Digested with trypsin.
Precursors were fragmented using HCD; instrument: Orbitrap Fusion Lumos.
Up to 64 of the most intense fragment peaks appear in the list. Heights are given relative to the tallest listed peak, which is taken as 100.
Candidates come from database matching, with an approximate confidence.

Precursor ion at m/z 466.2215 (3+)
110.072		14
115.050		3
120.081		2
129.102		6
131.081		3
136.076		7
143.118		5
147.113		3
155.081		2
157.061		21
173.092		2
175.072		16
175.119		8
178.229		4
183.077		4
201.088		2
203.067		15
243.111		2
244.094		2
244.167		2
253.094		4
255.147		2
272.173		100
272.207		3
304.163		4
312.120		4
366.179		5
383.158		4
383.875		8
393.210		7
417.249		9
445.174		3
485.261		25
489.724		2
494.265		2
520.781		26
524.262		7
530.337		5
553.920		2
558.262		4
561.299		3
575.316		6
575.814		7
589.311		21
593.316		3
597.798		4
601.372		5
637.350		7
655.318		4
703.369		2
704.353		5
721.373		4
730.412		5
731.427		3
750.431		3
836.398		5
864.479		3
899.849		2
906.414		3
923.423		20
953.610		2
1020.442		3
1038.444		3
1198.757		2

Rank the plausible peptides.
SDSDQNLLHDPR, 99%

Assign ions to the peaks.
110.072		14 Imm-H
115.050		3 unassigned
120.081		2 unassigned
129.102		6 unassigned
131.081		3 unassigned
136.076		7 unassigned
143.118		5 unassigned
147.113		3 unassigned
155.081		2 unassigned
157.061		21 unassigned
173.092		2 unassigned
175.072		16 a2
175.119		8 y1
178.229		4 unassigned
183.077		4 unassigned
201.088		2 unassigned
203.067		15 b2
243.111		2 unassigned
244.094		2 unassigned
244.167		2 unassigned
253.094		4 unassigned
255.147		2 y2-NH3
272.173		100 y2
272.207		3 unassigned
304.163		4 unassigned
312.120		4 unassigned
366.179		5 int(LHD)
383.158		4 unassigned
383.875		8 unassigned
393.210		7 unassigned
417.249		9 unassigned
445.174		3 int(SDQN)
485.261		25 unassigned
489.724		2 unassigned
494.265		2 unassigned
520.781		26 unassigned
524.262		7 y4
530.337		5 unassigned
553.920		2 unassigned
558.262		4 unassigned
561.299		3 unassigned
575.316		6 unassigned
575.814		7 unassigned
589.311		21 unassigned
593.316		3 unassigned
597.798		4 y10++
601.372		5 unassigned
637.350		7 y5
655.318		4 y11++
703.369		2 unassigned
704.353		5 unassigned
721.373		4 unassigned
730.412		5 unassigned
731.427		3 unassigned
750.431		3 y6
836.398		5 unassigned
864.479		3 y7
899.849		2 unassigned
906.414		3 unassigned
923.423		20 unassigned
953.610		2 unassigned
1020.442		3 unassigned
1038.444		3 unassigned
1198.757		2 unassigned